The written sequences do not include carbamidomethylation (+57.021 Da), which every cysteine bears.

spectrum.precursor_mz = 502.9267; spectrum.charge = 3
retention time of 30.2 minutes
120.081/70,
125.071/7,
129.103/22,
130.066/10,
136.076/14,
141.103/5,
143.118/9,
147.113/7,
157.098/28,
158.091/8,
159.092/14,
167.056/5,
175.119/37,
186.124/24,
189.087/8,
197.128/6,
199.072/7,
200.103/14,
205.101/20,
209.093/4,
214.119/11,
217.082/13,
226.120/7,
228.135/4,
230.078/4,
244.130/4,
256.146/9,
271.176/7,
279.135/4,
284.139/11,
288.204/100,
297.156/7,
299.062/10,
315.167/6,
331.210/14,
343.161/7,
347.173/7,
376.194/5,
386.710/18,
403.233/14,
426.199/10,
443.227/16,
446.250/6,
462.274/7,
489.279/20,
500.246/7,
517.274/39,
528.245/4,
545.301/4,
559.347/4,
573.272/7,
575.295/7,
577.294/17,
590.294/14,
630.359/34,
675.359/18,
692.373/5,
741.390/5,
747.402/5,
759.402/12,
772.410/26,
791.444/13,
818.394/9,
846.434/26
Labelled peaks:
- 175.119: y1
- 288.204: y2
- 403.233: y3
- 517.274: y4
- 630.359: y5
- 759.402: y6
- 846.434: y7
- 244.130: b2
- 315.167: b3
- 443.227: b4
- 590.294: b5
- 158.091: y1-NH3
- 271.176: y2-NH3
- 500.246: y4-NH3
- 741.390: y6-H2O
- 226.120: b2-H2O
- 297.156: b3-H2O
- 426.199: b4-NH3
- 573.272: b5-NH3
- 189.087: internal-SE-CO
- 199.072: internal-SE-H2O
- 200.103: internal-AQ
- 217.082: internal-SE
- 228.135: internal-LN
- 230.078: internal-ND
- 343.161: internal-LND
- 347.173: internal-AQF
- 120.081: immonium F
ID: DKAQFASELNDLR (confident, 99%)
Modified residues: none
Chemical formula: C64H103N19O23
Precursor mass error: +7.2 ppm
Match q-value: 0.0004
Neutral mass: 1505.758 Da
Residues the ladder does not order: D1-K2
Likely also present: TMPWLNSR, charge 2, m/z 502.75; its peaks: y3 376.194, y4 489.279, y5 675.359, y6 772.410

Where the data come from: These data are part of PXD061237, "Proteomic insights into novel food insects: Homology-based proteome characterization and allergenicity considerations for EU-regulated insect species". The sample: material: dried whole insect powder. Proteolysis was carried out with trypsin. Mass spectrometer: Q Exactive HF.